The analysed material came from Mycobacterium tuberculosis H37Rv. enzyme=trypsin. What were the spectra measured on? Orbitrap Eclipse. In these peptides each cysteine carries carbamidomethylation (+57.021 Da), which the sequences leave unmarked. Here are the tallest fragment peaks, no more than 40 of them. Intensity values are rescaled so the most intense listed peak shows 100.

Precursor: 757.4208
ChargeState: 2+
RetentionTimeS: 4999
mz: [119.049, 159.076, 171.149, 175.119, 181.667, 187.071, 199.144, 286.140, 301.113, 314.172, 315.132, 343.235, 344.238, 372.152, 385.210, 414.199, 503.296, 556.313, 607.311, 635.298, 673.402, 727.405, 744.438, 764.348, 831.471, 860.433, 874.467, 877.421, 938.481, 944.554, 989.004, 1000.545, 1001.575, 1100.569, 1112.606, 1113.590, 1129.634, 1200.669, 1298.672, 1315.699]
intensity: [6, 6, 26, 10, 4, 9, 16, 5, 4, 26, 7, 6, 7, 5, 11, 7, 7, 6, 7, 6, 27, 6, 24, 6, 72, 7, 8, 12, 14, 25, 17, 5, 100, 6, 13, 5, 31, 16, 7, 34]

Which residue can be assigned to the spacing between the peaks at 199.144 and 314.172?
The two peaks differ by 115.028; this matches aspartate (D), residue mass 115.027.

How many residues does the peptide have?
A total of 15 residues.

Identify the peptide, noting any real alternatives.
VVDAQGLSAGLNLTR
Confidence: 0.99

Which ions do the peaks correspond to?
y1 = 175.119; y4 = 503.296; y6 = 673.402; y7 = 744.438; y8 = 831.471; y9 = 944.554; y10 = 1001.575; y11 = 1129.634; y12 = 1200.669; y13 = 1315.699; b2 = 199.144; b3 = 314.172; b4 = 385.210; y7-17 = 727.405; y11-17 = 1112.606; y11-18^2 = 556.313; y13-17 = 1298.672; a2 = 171.149; int. SA = 159.076; int. VDA = 286.140; int. DAQ = 315.132; int. DAQG = 372.152
Likely interfering peptide: GENIPEPGIPESFK, 2+, precursor 757.38. Ions: b2 = 187.071; b3 = 301.113; b4 = 414.199; y5 = 607.311; y8 = 874.467; y10 = 1100.569